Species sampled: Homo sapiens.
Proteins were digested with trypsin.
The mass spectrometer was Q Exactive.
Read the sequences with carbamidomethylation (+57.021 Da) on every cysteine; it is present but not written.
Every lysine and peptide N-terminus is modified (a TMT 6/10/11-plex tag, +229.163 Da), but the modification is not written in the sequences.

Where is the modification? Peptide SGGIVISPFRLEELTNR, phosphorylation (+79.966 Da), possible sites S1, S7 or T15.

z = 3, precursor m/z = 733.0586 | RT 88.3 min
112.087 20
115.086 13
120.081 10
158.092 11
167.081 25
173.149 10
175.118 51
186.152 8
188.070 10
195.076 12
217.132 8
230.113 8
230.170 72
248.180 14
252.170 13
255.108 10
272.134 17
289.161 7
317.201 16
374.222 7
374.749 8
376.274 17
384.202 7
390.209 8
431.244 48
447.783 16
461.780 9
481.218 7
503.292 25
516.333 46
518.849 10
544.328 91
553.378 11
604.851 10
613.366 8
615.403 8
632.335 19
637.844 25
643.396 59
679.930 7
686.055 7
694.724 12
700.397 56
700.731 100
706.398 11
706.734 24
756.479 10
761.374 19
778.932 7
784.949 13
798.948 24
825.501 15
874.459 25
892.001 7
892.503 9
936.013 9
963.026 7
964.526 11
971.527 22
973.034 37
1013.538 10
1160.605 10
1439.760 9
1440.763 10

Placement on S7 fits b3 at 431.244, b4 at 544.328 and b5 at 643.396; placement on S1 does not. Supporting ion data: y4 at 503.292, y10(2+) at 637.844 and y7 at 874.459. Fit: S7, not T15. It is on S7, making the peptide SGGIVIS(+79.97)PFRLEELTNR.

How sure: 0.99
Assignments: 175.118 y1, 289.161 y2, 390.209 y3, 503.292 y4, 632.335 y5, 761.374 y6, 874.459 y7, 637.844 y10(2+), 317.201 b1, 374.222 b2, 431.244 b3, 544.328 b4, 643.396 b5, 756.479 b6, 158.092 y1-NH3, 272.134 y2-NH3, 1013.538 y8-NH3, 1160.605 y9-NH3, 892.001 y16-H3PO4(2+), 825.501 b7-H3PO4, 613.366 b10-H3PO4(2+), 798.948 b13-H3PO4(2+), 516.333 a4, 615.403 a5, 700.397 precursor-H3PO4(3+), 112.087 imm. R-NH3, 120.081 imm. F, 230.170 tag ion, 700.731 precursor-H3PO4(3+) isotope, 892.503 y16-H3PO4(2+) isotope